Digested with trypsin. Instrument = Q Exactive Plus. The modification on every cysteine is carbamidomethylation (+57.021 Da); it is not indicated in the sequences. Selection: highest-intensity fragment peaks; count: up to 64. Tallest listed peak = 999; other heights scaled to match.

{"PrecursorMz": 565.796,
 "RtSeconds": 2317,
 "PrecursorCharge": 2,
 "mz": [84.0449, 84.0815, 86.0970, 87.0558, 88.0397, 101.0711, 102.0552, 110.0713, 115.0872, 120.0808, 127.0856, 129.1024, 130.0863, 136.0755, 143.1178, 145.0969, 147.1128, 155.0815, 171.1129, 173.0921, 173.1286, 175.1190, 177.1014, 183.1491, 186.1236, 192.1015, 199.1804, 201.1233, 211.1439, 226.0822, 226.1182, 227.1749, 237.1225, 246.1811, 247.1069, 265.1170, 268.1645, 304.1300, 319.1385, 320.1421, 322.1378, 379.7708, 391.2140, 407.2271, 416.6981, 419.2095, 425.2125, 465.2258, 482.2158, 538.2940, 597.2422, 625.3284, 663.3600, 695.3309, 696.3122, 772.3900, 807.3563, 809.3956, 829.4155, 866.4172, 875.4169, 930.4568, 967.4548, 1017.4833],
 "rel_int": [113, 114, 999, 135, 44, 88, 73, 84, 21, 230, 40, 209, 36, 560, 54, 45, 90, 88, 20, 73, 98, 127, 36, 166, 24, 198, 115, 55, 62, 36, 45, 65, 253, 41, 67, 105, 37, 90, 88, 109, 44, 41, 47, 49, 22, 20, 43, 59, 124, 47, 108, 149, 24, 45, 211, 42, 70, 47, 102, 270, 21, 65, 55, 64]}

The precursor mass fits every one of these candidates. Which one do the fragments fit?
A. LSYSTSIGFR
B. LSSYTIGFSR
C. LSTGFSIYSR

C fits best.

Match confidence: confident, 99%
Labelled peaks: L/I immonium 86.0970, F immonium 120.0808, Y immonium 136.0755, a2 173.1286, y1 175.1190, b2 201.1233, y3 425.2125, y4 538.2940, y5 625.3284, y6 772.3900, y7 829.4155, y8 930.4568, y9 1017.4833
Probably mixed in: YTGIVDCFR/2 at m/z 565.77, with b2 265.1170, b3 322.1378, y3 482.2158, y4 597.2422, y5 696.3122, y6 809.3956, y7 866.4172, y8 967.4548